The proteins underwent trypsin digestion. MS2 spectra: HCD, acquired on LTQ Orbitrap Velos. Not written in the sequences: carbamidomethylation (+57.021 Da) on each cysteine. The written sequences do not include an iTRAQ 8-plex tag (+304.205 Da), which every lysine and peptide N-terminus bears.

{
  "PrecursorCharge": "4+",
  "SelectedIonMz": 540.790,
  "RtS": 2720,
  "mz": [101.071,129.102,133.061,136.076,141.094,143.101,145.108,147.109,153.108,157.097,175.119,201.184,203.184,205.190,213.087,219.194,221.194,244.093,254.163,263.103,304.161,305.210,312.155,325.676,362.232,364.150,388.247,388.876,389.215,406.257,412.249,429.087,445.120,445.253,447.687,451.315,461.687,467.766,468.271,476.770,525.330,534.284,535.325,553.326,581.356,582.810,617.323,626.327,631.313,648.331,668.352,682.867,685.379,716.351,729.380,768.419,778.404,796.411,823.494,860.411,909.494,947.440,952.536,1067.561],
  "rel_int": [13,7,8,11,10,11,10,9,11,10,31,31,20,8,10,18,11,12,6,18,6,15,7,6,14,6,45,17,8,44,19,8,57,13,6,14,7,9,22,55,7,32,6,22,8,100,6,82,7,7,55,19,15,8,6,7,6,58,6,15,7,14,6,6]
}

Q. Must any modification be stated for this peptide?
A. None.

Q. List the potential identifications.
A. TFDQLSPDESKER
Match probability: 0.99

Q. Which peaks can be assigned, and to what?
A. y7 2+ (582.810), y8 2+ (626.327), b4 (796.411), y5 2+ (476.770), b3 (668.352), b1 (406.257), y6 2+ (534.284), y1 (175.119), b2 (553.326), y4 2+ (412.249), y9 2+ (682.867), internal FD (263.103), y7 3+ (388.876), intact tag (305.210), immonium Q (101.071), internal DQ (244.093), internal PD (213.087), y5-H2O 2+ (467.766), y7 3+ M+1 (389.215), a2 (525.330), a4 (768.419), b5 (909.494), y8-H2O 2+ (617.323), y5 (952.536), y4 (823.494), y6 (1067.561), b4-H2O (778.404), y2 (304.161)